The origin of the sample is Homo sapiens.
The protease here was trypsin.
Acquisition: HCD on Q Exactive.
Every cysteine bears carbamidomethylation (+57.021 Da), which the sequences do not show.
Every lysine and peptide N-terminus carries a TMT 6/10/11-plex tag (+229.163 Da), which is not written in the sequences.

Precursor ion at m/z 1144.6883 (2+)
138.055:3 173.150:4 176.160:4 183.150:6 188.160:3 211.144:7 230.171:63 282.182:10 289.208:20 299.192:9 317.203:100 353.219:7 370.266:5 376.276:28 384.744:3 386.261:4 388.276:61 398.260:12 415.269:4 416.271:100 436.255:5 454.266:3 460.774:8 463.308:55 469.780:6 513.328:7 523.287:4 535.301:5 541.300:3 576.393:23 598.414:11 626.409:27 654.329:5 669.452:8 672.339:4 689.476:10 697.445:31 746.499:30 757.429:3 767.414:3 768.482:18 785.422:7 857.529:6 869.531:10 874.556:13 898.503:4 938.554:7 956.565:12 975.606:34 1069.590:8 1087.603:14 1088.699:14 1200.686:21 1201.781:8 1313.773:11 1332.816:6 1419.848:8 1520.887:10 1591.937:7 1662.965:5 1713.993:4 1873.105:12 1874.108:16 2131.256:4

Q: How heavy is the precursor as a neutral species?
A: 2287.362 Da, calculated as (m/z − 1.00728) × 2.

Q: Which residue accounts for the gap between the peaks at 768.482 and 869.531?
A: The spacing of 101.049 matches threonine (T), whose residue mass is 101.048.

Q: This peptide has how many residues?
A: 18 residues long.

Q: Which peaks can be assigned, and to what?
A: 376.28 -> y1 +K; 463.31 -> y2 +S; 576.39 -> y3 +I; 689.48 -> y4 +L; 746.50 -> y5 +G; 874.56 -> y6 +Q; 975.61 -> y7 +T; 1088.70 -> y8 +I; 1201.78 -> y9 +L; 1332.82 -> y10 +M; 1419.85 -> y11 +S; 1520.89 -> y12 +T; 1591.94 -> y13 +A; 1662.97 -> y14 +A; 1873.11 -> y16 +PL; 317.20 -> b1 +S; 416.27 -> b2 +V; 513.33 -> b3 +P; 626.41 -> b4 +L; 697.45 -> b5 +A; 768.48 -> b6 +A; 869.53 -> b7 +T; 956.57 -> b8 +S; 1087.60 -> b9 +M; 1200.69 -> b10 +L; 1313.77 -> b11 +I; 857.53 -> y6-NH3; 398.26 -> b2-H2O; 938.55 -> b8-H2O; 1069.59 -> b9-H2O; 289.21 -> a1; 388.28 -> a2; 598.41 -> a4; 669.45 -> a5; 183.15 -> PL-CO internal; 211.14 -> PL internal; 282.18 -> PLA internal; 353.22 -> PLAA internal; 454.27 -> PLAAT internal; 541.30 -> PLAATS internal; 230.17 -> intact tag; 1874.11 -> y16 M+1

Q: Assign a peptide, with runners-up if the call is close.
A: SVPLAATSMLITQGLISK
Conf.: 0.99
Other candidates: nothing close